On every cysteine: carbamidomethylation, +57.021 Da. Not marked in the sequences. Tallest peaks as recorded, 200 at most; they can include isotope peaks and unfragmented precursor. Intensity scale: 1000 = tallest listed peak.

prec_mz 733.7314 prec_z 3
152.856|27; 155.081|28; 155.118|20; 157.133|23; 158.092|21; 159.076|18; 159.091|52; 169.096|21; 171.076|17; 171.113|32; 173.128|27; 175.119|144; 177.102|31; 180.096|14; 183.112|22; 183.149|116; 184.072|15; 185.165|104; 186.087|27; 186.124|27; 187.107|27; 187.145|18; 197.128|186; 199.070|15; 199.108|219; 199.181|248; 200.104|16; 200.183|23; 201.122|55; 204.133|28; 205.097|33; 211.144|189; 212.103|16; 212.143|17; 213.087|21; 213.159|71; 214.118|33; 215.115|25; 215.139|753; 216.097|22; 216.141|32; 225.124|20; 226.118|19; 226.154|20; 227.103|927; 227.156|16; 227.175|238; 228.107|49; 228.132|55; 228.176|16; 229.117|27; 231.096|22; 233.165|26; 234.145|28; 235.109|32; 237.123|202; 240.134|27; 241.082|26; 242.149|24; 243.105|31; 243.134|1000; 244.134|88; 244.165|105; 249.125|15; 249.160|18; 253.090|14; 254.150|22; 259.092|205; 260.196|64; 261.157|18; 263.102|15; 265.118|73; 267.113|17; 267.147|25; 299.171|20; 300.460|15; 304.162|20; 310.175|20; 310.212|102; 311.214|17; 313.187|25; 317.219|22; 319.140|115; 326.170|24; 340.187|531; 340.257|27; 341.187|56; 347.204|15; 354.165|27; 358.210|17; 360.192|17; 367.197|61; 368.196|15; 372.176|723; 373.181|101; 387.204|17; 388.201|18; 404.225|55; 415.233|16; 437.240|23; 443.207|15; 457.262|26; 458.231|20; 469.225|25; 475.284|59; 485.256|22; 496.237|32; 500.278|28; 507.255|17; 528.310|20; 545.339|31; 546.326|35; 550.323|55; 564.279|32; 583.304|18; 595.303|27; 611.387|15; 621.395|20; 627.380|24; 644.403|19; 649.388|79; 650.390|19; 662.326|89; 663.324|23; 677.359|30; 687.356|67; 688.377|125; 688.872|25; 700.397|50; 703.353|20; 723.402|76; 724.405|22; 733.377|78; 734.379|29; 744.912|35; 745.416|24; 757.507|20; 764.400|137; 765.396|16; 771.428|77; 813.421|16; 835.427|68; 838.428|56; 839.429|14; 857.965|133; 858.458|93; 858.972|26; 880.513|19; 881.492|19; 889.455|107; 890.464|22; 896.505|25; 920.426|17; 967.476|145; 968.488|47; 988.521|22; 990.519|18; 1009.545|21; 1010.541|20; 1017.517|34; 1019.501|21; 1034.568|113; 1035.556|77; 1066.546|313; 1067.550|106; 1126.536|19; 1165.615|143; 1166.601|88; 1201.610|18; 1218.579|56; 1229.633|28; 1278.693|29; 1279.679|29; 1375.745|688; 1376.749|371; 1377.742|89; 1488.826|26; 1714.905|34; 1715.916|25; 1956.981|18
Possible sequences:
1. IEEIPELPLVVEDKVEGYK [95%]
Theoretical neutral mass: 2198.1722 Da
Precursor error: +0.1 ppm
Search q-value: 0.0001
Protein: Ribosomal protein L4 (RPL4, H0ZGK7)
Taxon: Taeniopygia guttata
Stretches of unproven order: I1-E2, P5-E6, Y18-K19
What each peak is: 183.15 [IP-CO internal] | 185.17 [LV-CO internal] | 199.11 [PE-CO internal] | 201.12 [VE-CO internal] | 211.14 [IP internal] | 213.16 [LV internal] | 215.14 [a2] | 216.14 [a2 isotope] | 225.12 [b2-H2O] | 227.10 [PE internal] | 228.11 [PE internal isotope] | 229.12 [VE internal] | 231.10 [EE-CO internal] | 241.08 [EE-H2O internal] | 243.13 [b2] | 244.13 [b2 isotope] | 259.09 [EE internal] | 310.18 [y2] | 310.21 [PLV internal] | 311.21 [PLV internal isotope] | 340.19 [EIP internal] | 341.19 [EIP internal isotope] | 354.17 [b3-H2O] | 367.20 [y3] | 372.18 [b3] | 373.18 [b3 isotope] | 437.24 [PELP internal] | 457.26 [a4] | 469.23 [EEIP internal] | 485.26 [b4] | 496.24 [y4] | 550.32 [PELPL internal] | 583.30 [y10++] | 595.30 [y5] | 649.39 [PELPLV internal] | 650.39 [PELPLV internal isotope] | 688.38 [y12++] | 723.40 [y6] | 724.41 [y6 isotope] | 744.91 [y13++] | 745.42 [y13++ isotope] | 838.43 [y7] | 839.43 [y7 isotope] | 857.97 [y15++] | 967.48 [y8] | 968.49 [y8 isotope] | 1034.57 [b9] | 1066.55 [y9] | 1067.55 [y9 isotope] | 1165.62 [y10] | 1278.69 [y11] | 1375.75 [y12] | 1376.75 [y12 isotope] | 1377.74 [y12 2nd isotope] | 1488.83 [y13] | 1714.91 [y15] | 1715.92 [y15 isotope]

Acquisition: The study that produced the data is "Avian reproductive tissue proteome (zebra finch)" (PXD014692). The analysed material came from Taeniopygia guttata. Experimental condition: run type: fraction series; extract: RIPA buffer protein extract, SDS-PAGE in-gel tryptic digest. Cleaved with trypsin. How were the spectra acquired? On Q Exactive, using HCD.